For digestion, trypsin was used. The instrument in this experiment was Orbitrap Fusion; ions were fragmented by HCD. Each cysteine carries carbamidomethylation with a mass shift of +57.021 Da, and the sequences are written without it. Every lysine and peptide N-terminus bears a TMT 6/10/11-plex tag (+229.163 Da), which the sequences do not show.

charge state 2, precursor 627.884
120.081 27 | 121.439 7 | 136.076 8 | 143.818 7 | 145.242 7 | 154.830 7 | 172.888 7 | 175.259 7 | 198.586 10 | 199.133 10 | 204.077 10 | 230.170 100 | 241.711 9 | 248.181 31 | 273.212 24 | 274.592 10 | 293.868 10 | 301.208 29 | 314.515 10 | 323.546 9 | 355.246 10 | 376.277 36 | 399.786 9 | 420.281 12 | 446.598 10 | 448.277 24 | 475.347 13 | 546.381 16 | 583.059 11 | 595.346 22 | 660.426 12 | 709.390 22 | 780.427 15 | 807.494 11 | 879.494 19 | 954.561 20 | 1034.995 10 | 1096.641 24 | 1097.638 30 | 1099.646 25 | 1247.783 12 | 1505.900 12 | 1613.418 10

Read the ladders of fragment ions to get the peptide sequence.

At charge 2+, a precursor m/z of 627.884 gives a neutral mass of 1253.753 Da.

The y-ion series, read from the C-terminus, with a start of 19.018 (water plus a proton):
y1 376.277: +357.259 = K(+229.16)
y2 475.347: +99.070 = V
y3 546.381: +71.034 = A
y4 660.426: +114.045 = N
y5 807.494: +147.068 = F
y6 954.561: +147.067 = F
MH+ - last y ion: 300.20 = A with the terminal +229.16

b series | from N-terminus | start H+ (1.007):
b1 301.208: +300.201 = A with the terminal +229.16
b2 448.277: +147.069 = F
b3 595.346: +147.069 = F
b4 709.390: +114.044 = N
b5 780.427: +71.037 = A
b6 879.494: +99.067 = V
From: last b ion; to: whole peptide (MH+ - H2O); difference: 357.26 = K(+229.16)

It matches AFFNAVK, which is 1253.754 Da by calculation.

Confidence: firm
Fragment assignments:
120.08  imm. F
230.17  intact tag
273.21  a1
301.21  b1
376.28  y1
420.28  a2
448.28  b2
475.35  y2
546.38  y3
595.35  b3
660.43  y4
709.39  b4
780.43  b5
807.49  y5
879.49  b6
954.56  y6